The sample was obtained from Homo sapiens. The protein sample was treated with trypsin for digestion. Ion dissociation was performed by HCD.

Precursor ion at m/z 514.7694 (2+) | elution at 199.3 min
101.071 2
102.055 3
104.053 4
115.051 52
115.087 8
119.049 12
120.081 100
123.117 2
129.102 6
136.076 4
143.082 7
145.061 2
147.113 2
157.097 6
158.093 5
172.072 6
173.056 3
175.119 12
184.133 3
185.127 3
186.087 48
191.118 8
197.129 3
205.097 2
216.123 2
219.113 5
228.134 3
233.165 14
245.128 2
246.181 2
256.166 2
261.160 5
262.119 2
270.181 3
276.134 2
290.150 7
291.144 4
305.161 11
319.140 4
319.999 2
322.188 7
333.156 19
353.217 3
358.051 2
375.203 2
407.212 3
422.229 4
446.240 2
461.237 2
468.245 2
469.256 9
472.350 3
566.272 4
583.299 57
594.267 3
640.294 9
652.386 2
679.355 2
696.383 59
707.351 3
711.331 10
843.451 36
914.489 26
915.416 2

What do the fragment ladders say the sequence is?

The precursor at m/z 514.7694 with charge 2+ has a neutral mass of 1027.524 Da.

Reading the y ions from the C-terminus, with water plus a proton (19.018) as the start:
y1 175.119: +156.101 = R
y2 322.188: +147.069 = F
y3 469.256: +147.068 = F
y4 583.299: +114.043 = N
y5 696.383: +113.084 = L/I
y6 843.451: +147.068 = F
y7 914.489: +71.038 = A
MH+ exceeds the last y ion by 114.04, corresponding to tentatively N, or G + G

b fragments, read from the N-terminus, starting with one proton (1.007):
b? 115.051: +114.044 = tentatively N, or G + G
b? 186.087: +71.036 = A
b? 333.156: +147.069 = F
b? 446.240: +113.084 = L/I
b? 707.351: +261.111 = possibly F + N (order not shown)
From the last b ion up to MH+ less water: 303.17 = possibly F + R (order not shown)

Putting the steps together: [114.044 Da]AFLNFFR. This is not a full sequence. I and L are not distinguished.

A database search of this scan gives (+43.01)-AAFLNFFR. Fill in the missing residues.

The gap of 114.044 is (+43.01)-A, calculated 114.043.
Calculated mass 1027.524 Da; observed 1027.524 Da.

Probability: 0.99
Marked peaks: [(175.119, "y1+"), (322.188, "y2+"), (469.256, "y3+"), (583.299, "y4+"), (696.383, "y5+"), (843.451, "y6+"), (422.229, "y6++"), (914.489, "y7+"), (115.051, "b1+"), (186.087, "b2+"), (333.156, "b3+"), (446.240, "b4+"), (707.351, "b6+"), (566.272, "y4-NH3+"), (679.355, "y5-NH3+"), (158.093, "a2+"), (305.161, "a3+"), (191.118, "int AF-CO"), (219.113, "int AF"), (228.134, "int LN"), (233.165, "int FL-CO"), (261.160, "int FL"), (262.119, "int NF"), (375.203, "int FLN"), (120.081, "imm. F")]